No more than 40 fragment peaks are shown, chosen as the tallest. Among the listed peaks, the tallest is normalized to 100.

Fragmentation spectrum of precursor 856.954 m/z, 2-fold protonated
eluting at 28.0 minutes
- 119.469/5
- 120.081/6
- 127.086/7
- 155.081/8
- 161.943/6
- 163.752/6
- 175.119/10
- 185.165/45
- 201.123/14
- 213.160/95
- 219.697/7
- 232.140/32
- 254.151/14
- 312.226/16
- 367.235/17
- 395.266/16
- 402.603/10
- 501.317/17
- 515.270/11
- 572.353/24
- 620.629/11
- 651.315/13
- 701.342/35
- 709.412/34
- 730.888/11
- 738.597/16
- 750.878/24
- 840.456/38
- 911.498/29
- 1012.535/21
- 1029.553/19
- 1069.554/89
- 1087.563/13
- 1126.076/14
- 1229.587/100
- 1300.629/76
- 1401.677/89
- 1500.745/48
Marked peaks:
ion	m/z
y1	175.119
y2	232.140
y5	501.317
y6	572.353
y7	709.412
y8	840.456
y9	911.498
y10	1012.535
y11	1069.554
y12	1229.587
y13	1300.629
y14	1401.677
y14 2+	701.342
y15	1500.745
y15 2+	750.878
b2	213.160
b3	312.226
b4-H2O	395.266
a2	185.165
internal VT	201.123
Peptide call: VIVTAC(cam)GTAMHAGLVGR
Conf.: confident
Modifications: carbamidomethylation on C6 | Formula: C72H125N23O21S2 | Bond coverage: 13 of 16 | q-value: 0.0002 | Species: Anaerostipes caccae

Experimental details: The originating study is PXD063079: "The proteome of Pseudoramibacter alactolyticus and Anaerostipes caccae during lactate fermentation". Species listed for the study: Anaerostipes caccae and Pseudoramibacter alactolyticus. Sample details: material: cells; time: mid-exponential phase. Digestion of the proteins employed trypsin. Mass spectrometer: Q Exactive. Fragmentation method: HCD.